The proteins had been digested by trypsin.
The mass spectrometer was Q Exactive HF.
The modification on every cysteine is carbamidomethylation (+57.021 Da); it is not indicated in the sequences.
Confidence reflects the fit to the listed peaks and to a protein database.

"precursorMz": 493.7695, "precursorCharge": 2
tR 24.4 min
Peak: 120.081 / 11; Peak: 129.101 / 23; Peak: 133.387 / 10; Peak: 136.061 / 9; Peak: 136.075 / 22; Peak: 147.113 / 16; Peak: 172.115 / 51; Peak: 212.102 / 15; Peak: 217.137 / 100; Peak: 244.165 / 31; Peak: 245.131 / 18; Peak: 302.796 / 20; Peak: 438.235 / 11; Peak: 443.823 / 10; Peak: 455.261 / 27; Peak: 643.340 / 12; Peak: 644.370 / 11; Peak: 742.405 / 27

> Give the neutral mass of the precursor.
985.524 Da, i.e. (m/z − 1.00728) × 2.

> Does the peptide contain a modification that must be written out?
No, nothing to report.

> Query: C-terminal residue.
K, that is, lysine.

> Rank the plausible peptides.
1) MIVTSPNPK | very strong, 99%

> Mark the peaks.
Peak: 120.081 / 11 unassigned; Peak: 129.101 / 23 y1-H2O; Peak: 133.387 / 10 unassigned; Peak: 136.061 / 9 unassigned; Peak: 136.075 / 22 unassigned; Peak: 147.113 / 16 y1; Peak: 172.115 / 51 unassigned; Peak: 212.102 / 15 internal PN; Peak: 217.137 / 100 a2; Peak: 244.165 / 31 y2; Peak: 245.131 / 18 b2; Peak: 302.796 / 20 unassigned; Peak: 438.235 / 11 y4-NH3; Peak: 443.823 / 10 unassigned; Peak: 455.261 / 27 y4; Peak: 643.340 / 12 y6; Peak: 644.370 / 11 unassigned; Peak: 742.405 / 27 y7

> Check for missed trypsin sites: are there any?
No.

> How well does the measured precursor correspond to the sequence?
Theory gives m/z 493.7706; the error is then -2.2 ppm.